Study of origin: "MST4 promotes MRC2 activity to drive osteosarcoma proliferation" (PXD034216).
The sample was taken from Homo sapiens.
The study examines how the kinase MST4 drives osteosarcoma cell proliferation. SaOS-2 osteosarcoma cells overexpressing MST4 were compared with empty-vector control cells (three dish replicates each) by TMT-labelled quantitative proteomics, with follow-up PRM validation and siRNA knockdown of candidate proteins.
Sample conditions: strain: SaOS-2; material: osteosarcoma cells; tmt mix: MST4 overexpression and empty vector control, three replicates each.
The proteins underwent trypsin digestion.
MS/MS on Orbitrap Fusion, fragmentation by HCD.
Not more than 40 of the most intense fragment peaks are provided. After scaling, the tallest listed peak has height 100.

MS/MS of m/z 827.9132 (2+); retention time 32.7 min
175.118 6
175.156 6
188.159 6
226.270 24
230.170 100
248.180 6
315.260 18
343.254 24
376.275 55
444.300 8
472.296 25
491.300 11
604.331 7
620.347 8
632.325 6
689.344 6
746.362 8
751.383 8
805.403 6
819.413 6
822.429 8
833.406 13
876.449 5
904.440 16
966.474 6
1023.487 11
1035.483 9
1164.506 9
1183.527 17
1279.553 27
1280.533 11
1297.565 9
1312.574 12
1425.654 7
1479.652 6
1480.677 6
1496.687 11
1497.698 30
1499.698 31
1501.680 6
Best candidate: [TMT6plex]-LEC[Carbamidomethyl]GGSAMEDK[TMT6plex] (confidence 99%)
PTMs: a TMT 6/10/11-plex tag on the N-terminus, carbamidomethylation on C3 and a TMT 6/10/11-plex tag on K11
Chemical formula: C62[13C]8H117N15[15N]2O24S2
Monoisotopic mass: 1653.8108 Da
Precursor error: +0.6 ppm
Matched intensity: 72%
Backbone bonds with an ion: 10 of 10
Peak identities:
230.170 → cleaved tag
376.275 → y1
1279.553 → b10
472.296 → b2
343.254 → b1
315.260 → a1
1183.527 → y9
904.440 → b7
833.406 → b6
1312.574 → y10
491.300 → y2
1023.487 → y8
1164.506 → b9
1035.483 → b8
746.362 → b5
620.347 → y3
751.383 → y4
822.429 → y5
444.300 → a2
604.331 → a3
805.403 → y5-NH3
632.325 → b3
966.474 → y7
819.413 → precursor-NH3++
689.344 → b4
876.449 → a7